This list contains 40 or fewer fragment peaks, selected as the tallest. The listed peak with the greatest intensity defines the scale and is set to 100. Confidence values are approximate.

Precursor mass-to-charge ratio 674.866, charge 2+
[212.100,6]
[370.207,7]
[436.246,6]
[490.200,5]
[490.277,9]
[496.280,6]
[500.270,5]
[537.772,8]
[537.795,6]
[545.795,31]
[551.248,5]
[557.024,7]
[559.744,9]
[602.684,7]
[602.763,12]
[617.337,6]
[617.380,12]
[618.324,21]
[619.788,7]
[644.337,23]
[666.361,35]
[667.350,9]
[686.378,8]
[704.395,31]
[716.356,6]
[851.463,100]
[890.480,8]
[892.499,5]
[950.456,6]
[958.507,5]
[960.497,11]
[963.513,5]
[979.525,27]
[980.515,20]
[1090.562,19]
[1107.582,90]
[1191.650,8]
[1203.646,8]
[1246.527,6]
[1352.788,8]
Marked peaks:
370.207: b(3)
618.324: y(9) 2+
686.378: y(5)-H2O
704.395: y(5)
851.463: y(6)
979.525: y(7)
1090.562: y(8)-NH3
1107.582: y(8)
Peptide call: IQQQFSDLK[hydroxyisobutyryl]R [good]
Mods: hydroxyisobutyrylation on K9 | Chemical formula: C59H97N17O19 | Calculated monoisotopic mass: 1347.7147 Da | Share of listed intensity explained: 49% | Cleavages seen: 5 of 9 | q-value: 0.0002 | Protein: Pre-mRNA-processing factor 6 (Prpf6, Q91YR7) | Residues the ladder does not order: S6-R10

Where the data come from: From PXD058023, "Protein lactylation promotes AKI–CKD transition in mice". The sample material stems from Mus musculus. The sample: material: kidney. The proteins underwent trypsin digestion. Instrument | timsTOF Pro. Processing: isotope clusters collapsed and converted to charge 1; other peaks left as measured.